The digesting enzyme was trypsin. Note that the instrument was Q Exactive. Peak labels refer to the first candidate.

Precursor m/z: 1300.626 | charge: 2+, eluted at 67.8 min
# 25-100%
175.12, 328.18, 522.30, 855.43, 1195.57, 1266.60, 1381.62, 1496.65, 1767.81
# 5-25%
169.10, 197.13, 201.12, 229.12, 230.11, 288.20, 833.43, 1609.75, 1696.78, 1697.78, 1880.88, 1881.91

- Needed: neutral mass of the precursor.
  2599.237 Da, the result of (m/z minus 1.00728) times 2.

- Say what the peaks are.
  169.10 (int. AP), 175.12 (y1), 201.12 (a2), 229.12 (b2), 230.11 (int. TQ), 288.20 (y2), 328.18 (b3), 522.30 (y4), 833.43 (b7), 855.43 (y7), 1195.57 (y10), 1266.60 (y11), 1381.62 (y12), 1496.65 (y13), 1609.75 (y14), 1696.78 (y15), 1697.78 (y15 13C), 1767.81 (y16), 1880.88 (y17)

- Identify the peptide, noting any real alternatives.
  EVVYTQIASLDDAPQDAFDAYLR [0.99]

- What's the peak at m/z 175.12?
  The peak at m/z 175.12 is the ion y1, which here means the last residue (R), charge 1+.

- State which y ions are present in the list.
  y1, y2, y4, y7, y10, y11, y12, y13, y14, y15, y16 and y17.

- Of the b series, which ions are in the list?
  b2, b3 and b7.